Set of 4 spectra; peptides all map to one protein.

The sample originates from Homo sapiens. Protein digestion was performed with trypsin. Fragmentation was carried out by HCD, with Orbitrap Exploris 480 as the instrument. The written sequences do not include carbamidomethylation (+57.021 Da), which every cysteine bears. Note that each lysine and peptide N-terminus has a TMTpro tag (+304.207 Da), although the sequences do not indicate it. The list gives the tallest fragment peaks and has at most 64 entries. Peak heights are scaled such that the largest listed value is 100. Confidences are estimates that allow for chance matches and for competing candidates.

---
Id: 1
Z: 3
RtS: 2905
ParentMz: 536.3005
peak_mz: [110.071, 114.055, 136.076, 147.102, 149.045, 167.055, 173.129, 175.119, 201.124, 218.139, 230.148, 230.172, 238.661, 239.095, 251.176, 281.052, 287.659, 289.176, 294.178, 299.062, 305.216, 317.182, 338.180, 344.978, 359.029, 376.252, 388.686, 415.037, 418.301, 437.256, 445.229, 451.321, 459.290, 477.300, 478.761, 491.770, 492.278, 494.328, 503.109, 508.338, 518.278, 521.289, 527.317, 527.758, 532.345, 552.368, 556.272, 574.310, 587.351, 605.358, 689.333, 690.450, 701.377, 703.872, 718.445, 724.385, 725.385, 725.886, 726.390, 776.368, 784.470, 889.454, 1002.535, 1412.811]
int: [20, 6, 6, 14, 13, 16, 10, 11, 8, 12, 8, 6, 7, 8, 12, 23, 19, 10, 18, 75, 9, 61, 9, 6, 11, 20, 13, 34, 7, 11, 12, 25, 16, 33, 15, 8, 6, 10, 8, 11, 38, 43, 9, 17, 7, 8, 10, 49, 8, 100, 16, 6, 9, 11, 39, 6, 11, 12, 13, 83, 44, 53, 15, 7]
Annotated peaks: H immonium 110.071, Y immonium 136.076, internal LS-28 173.129, y1 175.119, internal LS 201.124, y4^2+ 287.659, whole tag 305.216, y2 338.180, b1 376.252, y6^2+ 388.686, y3 437.256, y7^2+ 445.229, b2-18 459.290, b2 477.300, y4 574.310, b3-18 587.351, b3 605.358, y5 689.333, a4 690.450, b4 718.445, y6 776.368, y7 889.454, y8 1002.535
Top hit: ATQILSDHVYR
Estimated confidence: 0.99

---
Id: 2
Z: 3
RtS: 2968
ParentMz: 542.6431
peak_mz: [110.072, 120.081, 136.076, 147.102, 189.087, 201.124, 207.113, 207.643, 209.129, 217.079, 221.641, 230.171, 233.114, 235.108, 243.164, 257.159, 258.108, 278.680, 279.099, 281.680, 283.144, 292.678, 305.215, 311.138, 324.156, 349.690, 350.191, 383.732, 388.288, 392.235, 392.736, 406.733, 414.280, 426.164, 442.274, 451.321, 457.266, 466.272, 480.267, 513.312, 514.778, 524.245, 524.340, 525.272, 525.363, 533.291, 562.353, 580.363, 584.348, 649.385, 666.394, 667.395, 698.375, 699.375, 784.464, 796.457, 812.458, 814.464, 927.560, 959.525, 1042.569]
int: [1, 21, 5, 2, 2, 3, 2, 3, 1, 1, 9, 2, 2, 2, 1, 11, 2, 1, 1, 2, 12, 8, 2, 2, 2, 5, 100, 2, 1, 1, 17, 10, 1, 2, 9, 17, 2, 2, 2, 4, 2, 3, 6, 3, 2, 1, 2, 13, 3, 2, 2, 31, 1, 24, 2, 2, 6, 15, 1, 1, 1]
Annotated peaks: H immonium 110.072, F immonium 120.081, internal SE-28 189.087, internal FS-28 207.113, internal SE 217.079, b1^2+ 221.641, internal FS 235.108, b2^2+ 257.159, internal AAD 258.108, y2-18^2+ 281.680, b3^2+ 292.678, whole tag 305.215, b4^2+ 350.191, b5^2+ 406.733, a1 414.280, b1 442.274, y1 451.321, b6^2+ 480.267, b2 513.312, b7-18^2+ 514.778, y2-18 562.353, y2 580.363, b3 584.348, y3-18 649.385, y3 667.395, b4 699.375, a5 784.464, y4-18 796.457, b5 812.458, y4 814.464, b6 959.525, y6 1042.569
Top hit: HAADIFSEK
Estimated confidence: 0.99

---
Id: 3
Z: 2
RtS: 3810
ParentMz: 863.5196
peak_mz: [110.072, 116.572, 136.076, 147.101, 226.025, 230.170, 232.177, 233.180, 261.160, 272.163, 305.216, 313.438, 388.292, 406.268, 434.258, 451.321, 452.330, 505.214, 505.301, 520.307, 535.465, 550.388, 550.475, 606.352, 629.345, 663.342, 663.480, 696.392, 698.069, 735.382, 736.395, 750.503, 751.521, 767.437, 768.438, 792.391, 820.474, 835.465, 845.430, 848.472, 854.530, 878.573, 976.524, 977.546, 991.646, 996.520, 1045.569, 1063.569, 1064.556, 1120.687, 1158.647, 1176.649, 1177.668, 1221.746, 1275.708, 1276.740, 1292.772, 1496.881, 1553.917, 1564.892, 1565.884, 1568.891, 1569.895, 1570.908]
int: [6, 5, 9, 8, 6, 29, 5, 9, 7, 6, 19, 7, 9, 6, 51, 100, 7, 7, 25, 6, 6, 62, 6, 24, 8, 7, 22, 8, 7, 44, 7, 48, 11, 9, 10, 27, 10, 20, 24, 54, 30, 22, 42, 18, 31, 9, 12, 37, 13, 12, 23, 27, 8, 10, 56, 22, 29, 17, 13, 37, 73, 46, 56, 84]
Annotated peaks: whole tag 305.216, a1 406.268, b1 434.258, y1 451.321, y1 isotope 452.330, b2 505.301, y2 550.388, b3 606.352, y3 663.480, b4 735.382, b4 isotope 736.395, y4 750.503, a5 820.474, b5 848.472, precursor-18^2+ 854.530, y5 878.573, b6 976.524, y6 991.646, b7-18 1045.569, b7 1063.569, b7 isotope 1064.556, y7 1120.687, b8-18 1158.647, b8 1176.649, b8 isotope 1177.668, y8 1221.746, b9 1275.708, y9 1292.772
Top hit: EATELQSIVK
Estimated confidence: 0.99

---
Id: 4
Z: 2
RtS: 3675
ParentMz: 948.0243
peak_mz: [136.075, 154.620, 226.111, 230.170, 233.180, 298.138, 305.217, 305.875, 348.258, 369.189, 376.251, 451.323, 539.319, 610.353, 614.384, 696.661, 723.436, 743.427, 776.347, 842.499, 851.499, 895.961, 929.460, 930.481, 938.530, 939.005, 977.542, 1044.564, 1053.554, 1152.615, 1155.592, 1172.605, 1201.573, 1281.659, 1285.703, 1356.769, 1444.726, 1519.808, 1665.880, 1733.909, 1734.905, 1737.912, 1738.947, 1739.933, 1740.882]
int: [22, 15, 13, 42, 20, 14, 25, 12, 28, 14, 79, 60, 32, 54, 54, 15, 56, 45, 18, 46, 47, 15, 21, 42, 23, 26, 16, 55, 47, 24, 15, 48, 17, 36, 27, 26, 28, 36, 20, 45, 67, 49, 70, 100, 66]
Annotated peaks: Y immonium 136.075, whole tag 305.217, a1 348.258, b1 376.251, y1 451.323, b2 539.319, b3 610.353, y2 614.384, b4 723.436, y3 743.427, y4 842.499, b5 851.499, b6 938.530, precursor-18^2+ 939.005, y6 1044.564, b7 1053.554, b8 1152.615, y7-17 1155.592, y7 1172.605, b9 1281.659, y8 1285.703, b10 1444.726, y10 1519.808
Top hit: AYALQSDVEYK
Estimated confidence: 0.99

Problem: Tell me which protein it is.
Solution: Nebulin (NEB, P20929).